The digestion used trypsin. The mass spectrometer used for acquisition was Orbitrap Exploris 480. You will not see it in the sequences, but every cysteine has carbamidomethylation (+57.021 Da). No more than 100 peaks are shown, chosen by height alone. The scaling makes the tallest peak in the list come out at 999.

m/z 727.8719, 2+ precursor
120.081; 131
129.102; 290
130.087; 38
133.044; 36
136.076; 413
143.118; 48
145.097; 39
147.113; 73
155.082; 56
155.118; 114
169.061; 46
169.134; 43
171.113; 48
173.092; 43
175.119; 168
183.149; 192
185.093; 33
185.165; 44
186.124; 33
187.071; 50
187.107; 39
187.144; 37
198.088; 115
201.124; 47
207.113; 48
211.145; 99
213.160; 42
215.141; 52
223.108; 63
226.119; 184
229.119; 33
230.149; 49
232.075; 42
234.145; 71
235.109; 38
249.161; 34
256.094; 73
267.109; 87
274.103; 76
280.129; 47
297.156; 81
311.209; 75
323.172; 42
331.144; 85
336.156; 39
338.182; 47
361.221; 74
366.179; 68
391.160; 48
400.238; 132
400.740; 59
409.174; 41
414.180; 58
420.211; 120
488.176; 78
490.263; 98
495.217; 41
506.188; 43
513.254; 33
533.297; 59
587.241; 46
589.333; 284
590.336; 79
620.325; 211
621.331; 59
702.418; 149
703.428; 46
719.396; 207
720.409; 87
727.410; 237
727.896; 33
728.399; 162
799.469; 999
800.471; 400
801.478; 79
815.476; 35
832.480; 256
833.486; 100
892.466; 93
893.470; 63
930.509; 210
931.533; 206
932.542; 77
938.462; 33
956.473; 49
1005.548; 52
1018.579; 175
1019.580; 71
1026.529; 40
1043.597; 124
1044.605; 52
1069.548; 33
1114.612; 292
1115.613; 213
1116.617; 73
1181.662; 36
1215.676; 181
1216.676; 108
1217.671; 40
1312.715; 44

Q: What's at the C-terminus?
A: K, that is, lysine.

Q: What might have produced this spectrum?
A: EGSYSVIVSIGESK, probability 0.99

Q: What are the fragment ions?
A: 147.113 -> y1+ | 234.145 -> y2+ | 420.211 -> y4+ | 533.297 -> y5+ | 620.325 -> y6+ | 719.396 -> y7+ | 832.480 -> y8+ | 1018.579 -> y10+ | 187.071 -> b2+ | 274.103 -> b3+ | 129.102 -> y1-H2O+ | 130.087 -> y1-NH3+ | 169.061 -> b2-H2O+ | 256.094 -> b3-H2O+ | 506.188 -> b5-H2O+ | 136.076 -> Imm-Y | 621.331 -> y6+ iso1 | 833.486 -> y8+ iso1 | 1019.580 -> y10+ iso1

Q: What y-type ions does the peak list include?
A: y1, y2, y4, y5, y6, y7, y8 and y10.